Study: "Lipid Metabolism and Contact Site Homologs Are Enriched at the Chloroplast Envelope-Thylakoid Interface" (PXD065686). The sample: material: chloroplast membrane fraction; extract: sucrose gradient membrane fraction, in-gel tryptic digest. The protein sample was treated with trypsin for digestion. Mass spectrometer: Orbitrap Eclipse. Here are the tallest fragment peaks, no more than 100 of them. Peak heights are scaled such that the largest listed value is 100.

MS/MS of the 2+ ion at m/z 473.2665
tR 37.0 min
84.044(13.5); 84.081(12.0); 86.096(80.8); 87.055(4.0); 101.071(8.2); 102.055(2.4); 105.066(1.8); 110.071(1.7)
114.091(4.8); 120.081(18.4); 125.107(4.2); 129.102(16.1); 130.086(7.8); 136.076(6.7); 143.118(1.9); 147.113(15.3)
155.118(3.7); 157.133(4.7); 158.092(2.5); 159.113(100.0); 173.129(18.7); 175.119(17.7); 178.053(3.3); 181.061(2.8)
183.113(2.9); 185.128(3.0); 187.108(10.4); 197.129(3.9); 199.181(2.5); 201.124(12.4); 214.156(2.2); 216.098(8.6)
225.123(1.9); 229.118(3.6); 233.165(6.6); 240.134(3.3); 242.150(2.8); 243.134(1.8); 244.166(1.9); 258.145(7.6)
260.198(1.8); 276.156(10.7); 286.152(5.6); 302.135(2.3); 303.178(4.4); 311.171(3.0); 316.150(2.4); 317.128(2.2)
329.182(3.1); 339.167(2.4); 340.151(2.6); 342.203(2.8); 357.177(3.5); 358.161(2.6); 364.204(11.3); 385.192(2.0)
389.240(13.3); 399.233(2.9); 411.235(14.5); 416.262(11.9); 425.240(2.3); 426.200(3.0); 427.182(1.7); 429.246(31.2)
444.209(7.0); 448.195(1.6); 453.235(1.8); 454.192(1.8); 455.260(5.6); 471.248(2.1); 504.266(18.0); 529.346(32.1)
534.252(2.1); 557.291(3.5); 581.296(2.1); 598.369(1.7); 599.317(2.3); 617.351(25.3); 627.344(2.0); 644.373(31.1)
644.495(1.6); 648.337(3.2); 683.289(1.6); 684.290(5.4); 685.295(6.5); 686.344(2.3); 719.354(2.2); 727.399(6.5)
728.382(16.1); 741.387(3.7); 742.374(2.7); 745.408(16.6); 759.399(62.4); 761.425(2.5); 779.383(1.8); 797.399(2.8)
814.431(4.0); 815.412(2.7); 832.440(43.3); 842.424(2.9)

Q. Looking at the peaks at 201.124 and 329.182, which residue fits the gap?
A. The observed gap, 128.058, agrees with the residue mass of glutamine (Q), 128.059.

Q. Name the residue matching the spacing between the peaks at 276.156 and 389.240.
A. Gap of 113.084 observed, consistent with residue mass 113.084 for leucine or isoleucine (L/I).

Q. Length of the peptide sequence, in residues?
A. Number of residues: 8.

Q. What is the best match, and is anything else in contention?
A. LSQLDLEK
ID confidence: 0.99

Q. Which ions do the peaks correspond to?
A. immonium E-H2O 84.044; immonium K-NH3 84.081; immonium L/I 86.096; immonium Q 101.071; immonium E 102.055; y1-H2O 129.102; y1-NH3 130.086; y1 147.113; a2 173.129; b2-H2O 183.113; b2 201.124; y2-H2O 258.145; y2 276.156; b3-H2O 311.171; b3 329.182; internal DLE-H2O 340.151; internal LDL 342.203; internal QLD 357.177; internal DLE 358.161; y6-H2O²⁺ 364.204; y3 389.240; b4-NH3 425.240; internal SQLD 444.209; internal LDLE 471.248; y4 504.266; b5 557.291; y5 617.351; y6-H2O 727.399; y6-NH3 728.382; y6 745.408; y7-H2O 814.431; y7-NH3 815.412; y7 832.440
Probably co-isolated: SVDDLLQR (2+), giving y1 175.119; b2 187.108; b3 302.135; y2 303.178; y3 416.262; y4 529.346; y5 644.373; y6 759.399